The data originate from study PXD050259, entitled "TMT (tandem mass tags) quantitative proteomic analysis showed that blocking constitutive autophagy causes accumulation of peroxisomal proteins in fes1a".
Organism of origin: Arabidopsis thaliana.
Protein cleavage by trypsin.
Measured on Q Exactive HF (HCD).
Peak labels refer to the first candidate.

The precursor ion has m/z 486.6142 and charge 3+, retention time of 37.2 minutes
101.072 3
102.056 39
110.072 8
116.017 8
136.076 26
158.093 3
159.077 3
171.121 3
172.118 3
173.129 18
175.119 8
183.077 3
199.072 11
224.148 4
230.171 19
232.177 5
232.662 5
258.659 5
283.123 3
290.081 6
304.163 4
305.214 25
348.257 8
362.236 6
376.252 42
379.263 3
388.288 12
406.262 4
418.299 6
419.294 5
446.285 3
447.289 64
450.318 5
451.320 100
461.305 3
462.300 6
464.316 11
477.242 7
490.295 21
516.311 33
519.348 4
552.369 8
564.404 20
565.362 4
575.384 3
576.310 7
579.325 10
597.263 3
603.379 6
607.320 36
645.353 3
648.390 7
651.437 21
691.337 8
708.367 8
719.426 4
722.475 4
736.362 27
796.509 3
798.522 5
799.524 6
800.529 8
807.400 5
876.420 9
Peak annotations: 451.320: y1 +K[+304.2071], 564.404: y2 +L, 651.437: y3 +S, 722.475: y4 +A, 376.252: b1 +[+304.2071]-A, 447.289: b2 +A, 607.320: b3 +C[+57.0215], 736.362: b4 +E, 807.400: b5 +A, 876.420: b6-H2O, 348.257: a1, 419.294: a2, 579.325: a3, 708.367: a4, 159.077: AS internal, 290.081: C[+57.0215]E internal, 102.056: imm(E), 305.214: tag ion
Top hit: [+304.2071]-AAC[+57.0215]EASLK[+304.2071] (0.99)
Theoretical neutral mass: 1456.8205 Da
Cleavages seen: 7 of 7
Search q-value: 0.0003
Neutral mass: 1456.821 Da